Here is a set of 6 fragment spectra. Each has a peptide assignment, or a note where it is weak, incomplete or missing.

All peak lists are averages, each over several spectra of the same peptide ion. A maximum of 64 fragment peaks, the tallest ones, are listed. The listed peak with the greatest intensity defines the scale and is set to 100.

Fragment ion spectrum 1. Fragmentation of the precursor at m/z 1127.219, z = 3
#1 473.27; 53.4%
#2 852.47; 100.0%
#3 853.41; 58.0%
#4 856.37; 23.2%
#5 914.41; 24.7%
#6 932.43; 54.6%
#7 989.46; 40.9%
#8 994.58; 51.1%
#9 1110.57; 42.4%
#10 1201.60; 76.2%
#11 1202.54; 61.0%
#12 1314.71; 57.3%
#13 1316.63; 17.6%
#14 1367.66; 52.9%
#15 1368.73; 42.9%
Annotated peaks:
473.27 → y4-H2O
852.47 → y7
853.41 → y7 iso1
914.41 → b8-H2O
932.43 → b8
989.46 → b9
994.58 → y9
1201.60 → b11
1202.54 → b11 iso1
1314.71 → b12
1367.66 → y12
1368.73 → y12 iso1
Proposed peptide: FVN(+0.98)DPQTEGIVLIGEIGGTAEEDAATFIQESK
Confidence: very weak
Close rivals: FVNDPQ(+0.98)TEGIVLIGEIGGTAEEDAATFIQESK [very weak]
Positional isomers that this scan does not fully resolve.

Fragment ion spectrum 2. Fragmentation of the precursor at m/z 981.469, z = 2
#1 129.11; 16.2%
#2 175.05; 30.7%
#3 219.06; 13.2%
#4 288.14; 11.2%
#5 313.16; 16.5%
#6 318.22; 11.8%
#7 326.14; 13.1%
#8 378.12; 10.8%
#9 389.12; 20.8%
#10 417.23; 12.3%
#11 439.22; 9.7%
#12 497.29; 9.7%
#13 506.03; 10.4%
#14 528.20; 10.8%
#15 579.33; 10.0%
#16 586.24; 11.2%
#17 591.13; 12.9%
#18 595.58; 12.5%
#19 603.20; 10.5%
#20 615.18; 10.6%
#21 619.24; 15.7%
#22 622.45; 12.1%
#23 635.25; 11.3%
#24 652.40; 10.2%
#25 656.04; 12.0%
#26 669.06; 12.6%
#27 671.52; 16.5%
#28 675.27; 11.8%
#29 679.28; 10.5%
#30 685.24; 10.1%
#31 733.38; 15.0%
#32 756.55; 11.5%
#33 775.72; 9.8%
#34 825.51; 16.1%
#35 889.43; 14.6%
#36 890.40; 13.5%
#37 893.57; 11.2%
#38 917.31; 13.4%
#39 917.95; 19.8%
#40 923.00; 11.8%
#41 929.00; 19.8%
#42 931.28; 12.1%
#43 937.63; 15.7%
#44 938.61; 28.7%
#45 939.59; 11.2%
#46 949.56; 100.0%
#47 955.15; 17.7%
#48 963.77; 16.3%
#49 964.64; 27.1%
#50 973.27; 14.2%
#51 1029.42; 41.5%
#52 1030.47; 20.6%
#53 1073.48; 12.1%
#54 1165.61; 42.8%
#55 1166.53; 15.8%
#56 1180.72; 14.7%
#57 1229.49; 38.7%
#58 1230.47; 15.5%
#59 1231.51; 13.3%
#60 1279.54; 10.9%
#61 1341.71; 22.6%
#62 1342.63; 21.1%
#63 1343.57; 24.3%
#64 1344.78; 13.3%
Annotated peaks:
175.05 → y1
288.14 → y2
417.23 → y3
506.03 → b4
619.24 → b5
679.28 → y5
733.38 → b6
889.43 → y7
1073.48 → b9
1229.49 → y10
1230.47 → y10 iso1
1343.57 → y11
Proposed peptide: KTM(+15.99)EINPENPIM(+15.99)DELR
Confidence: very strong
Residues whose order the peaks leave open: K1-E4, P7-N9, P10-I11, M12-D13

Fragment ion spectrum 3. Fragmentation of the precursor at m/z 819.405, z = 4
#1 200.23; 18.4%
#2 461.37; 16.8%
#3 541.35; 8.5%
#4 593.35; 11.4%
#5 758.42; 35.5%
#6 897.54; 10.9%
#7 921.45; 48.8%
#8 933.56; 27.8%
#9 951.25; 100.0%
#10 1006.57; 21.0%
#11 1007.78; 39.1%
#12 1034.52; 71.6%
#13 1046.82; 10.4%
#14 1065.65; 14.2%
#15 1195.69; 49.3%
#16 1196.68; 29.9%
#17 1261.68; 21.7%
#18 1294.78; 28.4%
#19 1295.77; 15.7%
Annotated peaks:
461.37 → b8(2+)
758.42 → b7
921.45 → b8
933.56 → y9
951.25 → y18(2+)
1006.57 → a9
1007.78 → y19(2+)
1034.52 → b9
1195.69 → y11
1196.68 → y11 iso1
1261.68 → b11
1294.78 → y12
1295.77 → y12 iso1
Proposed peptide: GERDGN(+0.98)QYLINLIDSPGHVDFSSEVTAALR
Confidence: weak
Close rivals: GERDGNQ(+0.98)YLINLIDSPGHVDFSSEVTAALR [weak]
Positional isomers that this scan does not fully resolve.

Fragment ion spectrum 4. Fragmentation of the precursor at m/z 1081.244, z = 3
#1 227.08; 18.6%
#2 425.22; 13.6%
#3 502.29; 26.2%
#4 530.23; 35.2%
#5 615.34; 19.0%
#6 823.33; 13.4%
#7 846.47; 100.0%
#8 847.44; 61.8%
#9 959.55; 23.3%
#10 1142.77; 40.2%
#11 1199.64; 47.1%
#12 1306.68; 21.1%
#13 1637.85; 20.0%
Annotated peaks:
846.47 → y8
847.44 → y8 iso1
959.55 → y9
1306.68 → b13
Proposed peptide: KPAEDGQLVILAAGDKPLYDGMIPAFDVLGK
Confidence: weak

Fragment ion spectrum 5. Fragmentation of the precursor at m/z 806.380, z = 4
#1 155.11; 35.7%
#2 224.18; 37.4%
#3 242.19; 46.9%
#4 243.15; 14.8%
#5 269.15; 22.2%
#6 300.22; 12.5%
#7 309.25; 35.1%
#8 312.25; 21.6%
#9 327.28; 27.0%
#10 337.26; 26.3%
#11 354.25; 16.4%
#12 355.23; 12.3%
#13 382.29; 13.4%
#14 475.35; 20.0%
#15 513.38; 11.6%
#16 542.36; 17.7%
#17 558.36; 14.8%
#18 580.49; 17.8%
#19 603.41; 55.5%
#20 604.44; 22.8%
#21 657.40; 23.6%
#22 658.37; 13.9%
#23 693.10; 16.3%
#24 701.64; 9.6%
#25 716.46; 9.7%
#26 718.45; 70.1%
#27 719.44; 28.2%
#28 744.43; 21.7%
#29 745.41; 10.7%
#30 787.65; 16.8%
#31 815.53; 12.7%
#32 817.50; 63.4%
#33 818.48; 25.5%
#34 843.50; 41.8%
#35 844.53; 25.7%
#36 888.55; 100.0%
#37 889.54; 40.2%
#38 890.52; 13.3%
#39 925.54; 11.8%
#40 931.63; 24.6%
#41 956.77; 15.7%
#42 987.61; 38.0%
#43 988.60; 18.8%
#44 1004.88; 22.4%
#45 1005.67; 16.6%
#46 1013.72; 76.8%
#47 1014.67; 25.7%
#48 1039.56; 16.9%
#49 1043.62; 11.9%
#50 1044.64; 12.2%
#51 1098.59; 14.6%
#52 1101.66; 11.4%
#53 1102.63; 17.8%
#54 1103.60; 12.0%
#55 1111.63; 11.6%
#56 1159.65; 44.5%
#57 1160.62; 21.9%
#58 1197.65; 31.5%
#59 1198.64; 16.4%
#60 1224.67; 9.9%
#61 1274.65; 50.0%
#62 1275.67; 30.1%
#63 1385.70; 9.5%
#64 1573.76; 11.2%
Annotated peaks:
155.11 → b2
224.18 → b3-H2O
242.19 → b3
312.25 → y2
327.28 → a4
337.26 → b4-H2O
475.35 → y3
513.38 → a5
580.49 → y10(2+)
603.41 → y4
604.44 → y4 iso1
718.45 → y5
719.44 → y5 iso1
787.65 → y14(2+)
817.50 → y6
818.48 → y6 iso1
888.55 → y7
889.54 → y7 iso1
987.61 → y8
988.60 → y8 iso1
1013.72 → y19(2+)
1098.59 → b10
1102.63 → y9
1103.60 → y9 iso1
1159.65 → y10
1160.62 → y10 iso1
1197.65 → b11
1198.64 → b11 iso1
1274.65 → y11
1275.67 → y11 iso1
1385.70 → y12-NH3
1573.76 → y14
Proposed peptide: GPSIWDSFAHVPGNIAGNQN(+0.98)GDVAVDQYHR
Confidence: strong
Residues whose order the peaks leave open: G1-P2, I4-H10, P12-A16, G17-Q19, H29-R30

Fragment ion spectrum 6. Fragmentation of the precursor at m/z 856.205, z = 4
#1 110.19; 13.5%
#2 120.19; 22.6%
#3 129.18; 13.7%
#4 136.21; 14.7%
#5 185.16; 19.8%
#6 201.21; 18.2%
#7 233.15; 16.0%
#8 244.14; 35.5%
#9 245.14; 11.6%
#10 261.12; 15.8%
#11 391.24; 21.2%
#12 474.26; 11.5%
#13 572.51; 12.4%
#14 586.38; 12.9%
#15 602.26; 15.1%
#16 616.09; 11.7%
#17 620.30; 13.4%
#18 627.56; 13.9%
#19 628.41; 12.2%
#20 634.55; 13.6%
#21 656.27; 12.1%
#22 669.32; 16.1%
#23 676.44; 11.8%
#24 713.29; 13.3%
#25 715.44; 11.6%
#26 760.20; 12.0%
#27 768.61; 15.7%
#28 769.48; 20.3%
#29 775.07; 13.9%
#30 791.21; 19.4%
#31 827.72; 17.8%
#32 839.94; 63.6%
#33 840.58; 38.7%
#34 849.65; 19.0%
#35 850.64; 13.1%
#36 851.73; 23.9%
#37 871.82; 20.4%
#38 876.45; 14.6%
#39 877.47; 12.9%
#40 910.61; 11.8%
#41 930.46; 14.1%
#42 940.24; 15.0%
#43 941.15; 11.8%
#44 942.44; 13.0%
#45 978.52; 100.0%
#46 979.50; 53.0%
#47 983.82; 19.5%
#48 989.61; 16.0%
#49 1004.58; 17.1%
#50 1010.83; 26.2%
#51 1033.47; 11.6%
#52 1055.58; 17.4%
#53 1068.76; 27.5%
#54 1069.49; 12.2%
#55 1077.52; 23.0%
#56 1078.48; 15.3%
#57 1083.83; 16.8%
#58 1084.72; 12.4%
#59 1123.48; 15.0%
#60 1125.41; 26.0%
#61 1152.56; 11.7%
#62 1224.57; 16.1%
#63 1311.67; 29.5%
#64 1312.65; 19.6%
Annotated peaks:
110.19 → H immonium
120.19 → F immonium
129.18 → y1-H2O
233.15 → a2
244.14 → y2
261.12 → b2
391.24 → y3
602.26 → y5-NH3
627.56 → y17(3+)
676.44 → y6
713.29 → y20(3+) or y13(2+)
760.20 → b6
839.94 → b15(2+)
851.73 → prec-H2O(4+)
871.82 → y16(2+)
876.45 → y8
942.44 → b17(2+)
1055.58 → b19(2+)
1069.49 → y20(2+)
1152.56 → b21(2+)
Proposed peptide: IFSHM(+15.99)KPN(+0.98)SILGLSHGFLLGHLQ(+0.98)SLGLDFPK
Confidence: very strong
Residues whose order the peaks leave open: I1-F2, S3-K6, P7-L11, G12-S14, G16-F17, G20-H21, L22-Q23, S24-L25, G26-D28, P30-K31

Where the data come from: The sample was sourced from Zea mays. The experiment used HCD for fragmentation. MS2 resolution: low (0.5 m/z tolerance).